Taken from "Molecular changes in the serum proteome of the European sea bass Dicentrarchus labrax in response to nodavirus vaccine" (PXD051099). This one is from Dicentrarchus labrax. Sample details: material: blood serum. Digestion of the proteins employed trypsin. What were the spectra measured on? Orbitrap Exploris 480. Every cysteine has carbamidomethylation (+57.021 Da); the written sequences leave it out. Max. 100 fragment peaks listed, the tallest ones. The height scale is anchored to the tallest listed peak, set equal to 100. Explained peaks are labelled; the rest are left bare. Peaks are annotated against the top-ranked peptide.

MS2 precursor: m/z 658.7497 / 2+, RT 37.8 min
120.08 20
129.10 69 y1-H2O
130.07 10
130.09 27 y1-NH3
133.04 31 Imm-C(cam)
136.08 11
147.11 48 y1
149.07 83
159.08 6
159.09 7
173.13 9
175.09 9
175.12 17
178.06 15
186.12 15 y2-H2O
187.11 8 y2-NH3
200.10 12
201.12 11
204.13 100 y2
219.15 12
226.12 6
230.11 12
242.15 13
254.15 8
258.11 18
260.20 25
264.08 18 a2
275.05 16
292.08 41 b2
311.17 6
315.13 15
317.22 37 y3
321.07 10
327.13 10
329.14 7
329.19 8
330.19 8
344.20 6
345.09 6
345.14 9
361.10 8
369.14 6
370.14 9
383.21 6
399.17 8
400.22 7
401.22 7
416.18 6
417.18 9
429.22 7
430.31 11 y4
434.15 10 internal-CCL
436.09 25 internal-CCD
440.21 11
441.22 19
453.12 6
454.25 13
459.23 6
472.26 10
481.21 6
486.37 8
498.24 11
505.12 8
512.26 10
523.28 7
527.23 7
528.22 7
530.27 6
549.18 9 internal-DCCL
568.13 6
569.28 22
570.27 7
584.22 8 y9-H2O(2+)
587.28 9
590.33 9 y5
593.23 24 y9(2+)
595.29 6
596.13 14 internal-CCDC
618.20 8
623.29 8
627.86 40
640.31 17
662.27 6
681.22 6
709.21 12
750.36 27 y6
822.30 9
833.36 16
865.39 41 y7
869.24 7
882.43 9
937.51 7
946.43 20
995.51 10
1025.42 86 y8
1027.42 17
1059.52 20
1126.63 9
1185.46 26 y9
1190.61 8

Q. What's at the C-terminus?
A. It is lysine (K).

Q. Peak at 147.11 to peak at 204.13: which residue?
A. Measured gap 57.02 versus residue mass 57.02: a match to glycine (G).

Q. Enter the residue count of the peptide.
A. 10 amino acid residues.

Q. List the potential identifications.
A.
1. MCCDCCLLGK [near certain, 99%]

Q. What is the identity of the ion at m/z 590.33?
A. m/z 590.33 is identified as y5, representing the last 5 residues (CLLGK), charge 1+.

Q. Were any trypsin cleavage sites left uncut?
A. None.

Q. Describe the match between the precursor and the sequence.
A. With a calculated m/z of 658.7498, the error comes to -0.2 ppm.

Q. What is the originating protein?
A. Fibulin-1 (fbln1, A0A8C4I756), residues 98 to 107.